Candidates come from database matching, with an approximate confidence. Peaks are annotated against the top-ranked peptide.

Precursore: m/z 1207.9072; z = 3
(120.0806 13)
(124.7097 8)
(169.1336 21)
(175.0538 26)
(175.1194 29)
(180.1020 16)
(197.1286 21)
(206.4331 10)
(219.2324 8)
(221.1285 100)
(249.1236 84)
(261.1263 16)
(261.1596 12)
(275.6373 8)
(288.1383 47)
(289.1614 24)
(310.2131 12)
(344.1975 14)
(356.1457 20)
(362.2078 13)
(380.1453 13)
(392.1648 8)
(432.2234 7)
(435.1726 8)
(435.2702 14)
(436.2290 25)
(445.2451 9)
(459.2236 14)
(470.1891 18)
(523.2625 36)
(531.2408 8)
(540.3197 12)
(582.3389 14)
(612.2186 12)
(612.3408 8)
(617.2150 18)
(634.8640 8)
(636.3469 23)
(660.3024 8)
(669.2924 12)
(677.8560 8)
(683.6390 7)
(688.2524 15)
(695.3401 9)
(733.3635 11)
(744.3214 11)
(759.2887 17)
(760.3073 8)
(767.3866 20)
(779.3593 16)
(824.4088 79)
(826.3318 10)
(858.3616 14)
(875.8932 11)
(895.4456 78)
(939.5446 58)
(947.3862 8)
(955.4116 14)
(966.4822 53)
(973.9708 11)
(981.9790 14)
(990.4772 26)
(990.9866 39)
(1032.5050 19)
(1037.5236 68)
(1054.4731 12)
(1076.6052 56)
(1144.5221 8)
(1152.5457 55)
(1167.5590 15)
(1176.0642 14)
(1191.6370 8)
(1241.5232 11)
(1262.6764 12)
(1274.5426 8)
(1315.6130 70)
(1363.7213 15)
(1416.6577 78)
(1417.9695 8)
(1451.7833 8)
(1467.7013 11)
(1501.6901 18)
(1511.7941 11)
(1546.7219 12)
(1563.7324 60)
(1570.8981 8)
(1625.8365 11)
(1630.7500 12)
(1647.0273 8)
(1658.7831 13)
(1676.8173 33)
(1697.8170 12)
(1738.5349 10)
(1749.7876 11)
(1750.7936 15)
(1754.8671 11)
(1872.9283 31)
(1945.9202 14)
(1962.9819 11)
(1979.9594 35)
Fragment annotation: y1+ at 175.1194, y3+ at 289.1614, y4+ at 436.2290, y5+ at 523.2625, y6+ at 636.3469, y7+ at 767.3866, y8+ at 824.4088, y9+ at 895.4456, y10+ at 966.4822, y11+ at 1037.5236, y12+ at 1152.5457, y13+ at 1315.6130, y14+ at 1416.6577, y15+ at 1563.7324, y16+ at 1676.8173, y18+ at 1872.9283, y31++ at 1630.7500, b2+ at 249.1236, b3+ at 362.2078, b7+ at 779.3593, b16+ at 1749.7876, b18+ at 1945.9202, y16-H2O+ at 1658.7831, b3-H2O+ at 344.1975, b4-H2O+ at 445.2451, a2+ at 221.1285, int. PV-CO at 169.1336, int. PV at 197.1286, int. FI at 261.1596, int. PVL at 310.2131, int. TYD at 380.1453, imm(F) at 120.0806, b16+ iso1 at 1750.7936
Match: TFITDNSLVAAGHDC(cam)FPVLFTYDAAAGMLSFGGR [0.99]
PTMs: carbamidomethylation on C15
Elemental formula: C163H241N41O49S2
Monoisotopic mass: 3620.7068 Da
Bonds covered: 19 of 33
From protein: Actin-related protein 2/3 complex subunit 1B (ARPC1B, O15143)
Observed mass: 3620.700 Da

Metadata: Sample: Homo sapiens. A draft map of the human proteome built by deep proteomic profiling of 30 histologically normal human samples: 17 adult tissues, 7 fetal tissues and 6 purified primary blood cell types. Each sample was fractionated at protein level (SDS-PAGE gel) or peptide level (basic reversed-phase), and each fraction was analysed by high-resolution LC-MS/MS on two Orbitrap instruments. Fragmentation type: HCD.